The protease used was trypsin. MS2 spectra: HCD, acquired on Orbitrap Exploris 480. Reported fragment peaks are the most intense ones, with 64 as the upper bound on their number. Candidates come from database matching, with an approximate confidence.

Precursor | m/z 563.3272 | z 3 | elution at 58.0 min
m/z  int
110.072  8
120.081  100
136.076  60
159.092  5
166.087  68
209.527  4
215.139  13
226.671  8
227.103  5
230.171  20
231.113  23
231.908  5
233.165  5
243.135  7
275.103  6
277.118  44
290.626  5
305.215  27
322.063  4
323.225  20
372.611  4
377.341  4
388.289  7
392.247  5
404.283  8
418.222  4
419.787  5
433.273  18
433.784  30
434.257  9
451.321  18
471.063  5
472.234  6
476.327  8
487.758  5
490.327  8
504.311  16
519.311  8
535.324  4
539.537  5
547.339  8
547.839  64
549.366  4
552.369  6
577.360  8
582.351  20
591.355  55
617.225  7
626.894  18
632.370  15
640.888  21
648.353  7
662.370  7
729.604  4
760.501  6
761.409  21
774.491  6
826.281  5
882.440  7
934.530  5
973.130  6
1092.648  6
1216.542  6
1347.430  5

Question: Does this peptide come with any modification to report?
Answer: Yes, a TMTpro tag on the N-terminus and a TMTpro tag on K2.

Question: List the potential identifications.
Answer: [TMTpro]-EK[TMTpro]LDSVIEF
Assignment confidence: confident

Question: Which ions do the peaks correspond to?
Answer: 120.081 is imm(F), 166.087 is y1, 547.839 is b4^2+, 591.355 is b5^2+, 277.118 is y2-18, 433.784 is b2^2+, 305.215 is cleaved tag, 640.888 is b6^2+, 582.351 is b5-18^2+, 215.139 is IE-28 internal, 434.257 is b1, 490.327 is b3^2+, 243.135 is IE internal

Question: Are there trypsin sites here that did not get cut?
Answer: The missed-cleavage count is 1, with no cut after K2.

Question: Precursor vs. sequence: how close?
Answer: With a calculated m/z of 563.3303, the error comes to -5.4 ppm.